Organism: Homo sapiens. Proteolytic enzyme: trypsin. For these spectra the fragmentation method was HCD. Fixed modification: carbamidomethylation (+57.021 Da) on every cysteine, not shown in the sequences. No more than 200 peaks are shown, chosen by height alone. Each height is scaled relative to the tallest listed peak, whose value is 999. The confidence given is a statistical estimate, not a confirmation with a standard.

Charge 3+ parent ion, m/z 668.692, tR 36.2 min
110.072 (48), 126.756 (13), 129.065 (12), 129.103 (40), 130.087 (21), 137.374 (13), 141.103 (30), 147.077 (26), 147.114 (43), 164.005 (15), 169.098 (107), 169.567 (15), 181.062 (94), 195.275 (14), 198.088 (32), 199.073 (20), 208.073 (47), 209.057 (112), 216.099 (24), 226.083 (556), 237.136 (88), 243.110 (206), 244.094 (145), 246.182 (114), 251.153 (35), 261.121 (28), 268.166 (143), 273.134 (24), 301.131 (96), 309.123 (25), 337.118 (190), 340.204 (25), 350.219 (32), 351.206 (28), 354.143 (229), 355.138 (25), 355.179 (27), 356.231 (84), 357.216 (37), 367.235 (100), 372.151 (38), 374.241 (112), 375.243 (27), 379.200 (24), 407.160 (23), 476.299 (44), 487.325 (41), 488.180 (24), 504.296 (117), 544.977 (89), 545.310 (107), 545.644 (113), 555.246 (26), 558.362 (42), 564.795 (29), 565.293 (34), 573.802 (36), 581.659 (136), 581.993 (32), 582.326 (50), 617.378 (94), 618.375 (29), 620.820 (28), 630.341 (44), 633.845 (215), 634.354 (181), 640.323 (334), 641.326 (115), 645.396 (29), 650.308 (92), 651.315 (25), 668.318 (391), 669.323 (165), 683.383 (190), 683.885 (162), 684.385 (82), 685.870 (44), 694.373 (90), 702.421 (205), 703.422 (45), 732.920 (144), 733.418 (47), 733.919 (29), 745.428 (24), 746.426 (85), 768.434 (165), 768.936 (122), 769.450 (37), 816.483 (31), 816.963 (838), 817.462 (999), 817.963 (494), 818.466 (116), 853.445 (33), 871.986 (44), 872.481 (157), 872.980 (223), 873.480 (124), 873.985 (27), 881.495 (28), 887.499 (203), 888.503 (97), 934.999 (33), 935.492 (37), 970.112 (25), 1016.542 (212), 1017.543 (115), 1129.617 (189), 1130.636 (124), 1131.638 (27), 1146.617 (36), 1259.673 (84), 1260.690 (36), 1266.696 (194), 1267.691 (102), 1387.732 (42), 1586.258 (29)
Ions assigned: 147.114 y1 +K; 246.182 y2 +V; 374.241 y3 +Q; 487.325 y4 +I; 558.362 y5 +A; 645.396 y6 +S; 702.421 y7 +G; 887.499 y9 +GQ; 1016.542 y10 +Q[Deamidated]; 1129.617 y11 +L; 1266.696 y12 +H; 633.845 y12(2+); 683.383 y13(2+) +V; 732.920 y14(2+) +V; 768.434 y15(2+) +A; 816.963 y16(2+) +P; 544.977 y16(3+); 244.094 b2 +EN; 372.151 b3 +Q; 129.103 y1-H2O; 130.087 y1-NH3; 356.231 y3-H2O; 357.216 y3-NH3; 871.986 y17-H2O(2+); 872.481 y17-NH3(2+); 226.083 b2-H2O; 354.143 b3-H2O; 216.099 a2; 141.103 int(PA-CO); 169.098 int(PA); 237.136 int(VH); 243.110 int(NQ); 251.153 int(HL); 268.166 int(PAV); 350.219 int(VHL); 367.235 int(PAVV); 504.296 int(PAVVH); 617.378 int(PAVVHL); 110.072 Imm-H; 375.243 y3 13C; 545.310 y16(3+) 13C; 545.644 y16(3+) 13C2; 618.375 int(PAVVHL) 13C; 683.885 y13(2+) 13C; 684.385 y13(2+) 13C2; 703.422 y7 13C; 733.418 y14(2+) 13C; 733.919 y14(2+) 13C2; 768.936 y15(2+) 13C; 817.462 y16(2+) 13C; 817.963 y16(2+) 13C2; 818.466 y16(2+) 13C3; 872.980 y17-NH3(2+) 13C; 873.480 y17-NH3(2+) 13C2; 873.985 y17-NH3(2+) 13C3; 888.503 y9 13C; 1017.543 y10 13C; 1267.691 y12 13C
Top candidate: ENQPAVVHLQ[Deamidated]GQGSAIQVK (prob. 99%)
PTMs: deamidation on Q10 | Formula: C86H142N26O29 | Monoisotopic mass: 2003.0436 Da | Matched intensity: 70% | Backbone bonds with an ion: 16 of 18 | Source protein: Ectodysplasin-A (EDA, Q92838)